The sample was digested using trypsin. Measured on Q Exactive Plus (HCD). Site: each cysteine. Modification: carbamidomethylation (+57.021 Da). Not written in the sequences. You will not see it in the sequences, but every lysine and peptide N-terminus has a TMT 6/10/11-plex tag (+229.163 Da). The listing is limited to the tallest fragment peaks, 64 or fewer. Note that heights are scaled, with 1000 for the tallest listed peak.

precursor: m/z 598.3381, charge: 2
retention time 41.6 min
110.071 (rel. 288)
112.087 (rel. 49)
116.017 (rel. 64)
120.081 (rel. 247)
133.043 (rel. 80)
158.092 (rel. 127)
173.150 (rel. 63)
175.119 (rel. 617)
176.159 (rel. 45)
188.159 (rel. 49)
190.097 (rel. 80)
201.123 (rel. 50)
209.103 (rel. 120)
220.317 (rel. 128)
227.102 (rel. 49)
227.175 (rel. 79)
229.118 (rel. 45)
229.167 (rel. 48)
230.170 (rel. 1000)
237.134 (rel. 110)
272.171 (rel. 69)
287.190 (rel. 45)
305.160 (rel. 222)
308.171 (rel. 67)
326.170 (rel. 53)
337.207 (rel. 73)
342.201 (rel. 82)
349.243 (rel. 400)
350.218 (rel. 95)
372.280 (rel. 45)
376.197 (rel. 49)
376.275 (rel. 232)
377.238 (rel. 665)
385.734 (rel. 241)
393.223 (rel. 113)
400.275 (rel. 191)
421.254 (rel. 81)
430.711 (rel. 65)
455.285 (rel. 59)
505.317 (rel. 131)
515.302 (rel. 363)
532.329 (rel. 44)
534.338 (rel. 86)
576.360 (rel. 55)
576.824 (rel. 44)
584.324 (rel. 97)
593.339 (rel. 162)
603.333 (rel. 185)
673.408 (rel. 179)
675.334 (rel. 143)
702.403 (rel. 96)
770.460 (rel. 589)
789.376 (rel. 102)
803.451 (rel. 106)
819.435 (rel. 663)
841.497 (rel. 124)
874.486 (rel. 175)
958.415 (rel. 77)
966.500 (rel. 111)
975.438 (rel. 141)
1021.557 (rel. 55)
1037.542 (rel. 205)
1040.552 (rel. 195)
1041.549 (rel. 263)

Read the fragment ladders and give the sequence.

The neutral mass calculated from the precursor m/z 598.3381 and charge 2+ is 1194.662 Da.

y ladder (C-terminus first), start = water + proton (19.018):
y1 175.119: +156.101 = R
y3 393.223: +218.104 = a gap (could be A + F, in either order)
y5 593.339: +200.116 = a gap (could be L/I + S, or T + V, in either order)
y7 819.435: +226.096 = a gap (could be E + P, in either order)
Gap between the last y ion and the whole peptide (MH+): 376.23 = F with the terminal +229.16

b ladder (N-terminus first), start = proton (1.007):
b1 377.238: +376.231 = F with the terminal +229.16
b3 603.333: +226.095 = a gap (could be E + P, in either order)
b4 702.403: +99.070 = V
b5 803.451: +101.048 = T
b6 874.486: +71.035 = A
b7 1021.557: +147.071 = F
Gap between the last b ion and the whole peptide (MH+, less water): 156.10 = R

From these steps alone: F<gap 226.095>VTAFR.

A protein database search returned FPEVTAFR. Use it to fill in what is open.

Gap 226.095 -> PE (226.095)
The whole peptide comes to 1194.660 Da, against 1194.662 measured.

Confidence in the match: 0.99
Annotation:
  112.087 imm(R-NH3)
  120.081 imm(F)
  158.092 y(1)-NH3
  175.119 y(1)
  230.170 intact tag
  305.160 y(2)-NH3
  326.170 int(PEV)
  349.243 a(1)
  376.197 y(3)-NH3
  377.238 b(1)
  393.223 y(3)
  593.339 y(5)
  603.333 b(3)
  702.403 b(4)
  803.451 b(5)
  819.435 y(7)
  874.486 b(6)
  1021.557 b(7)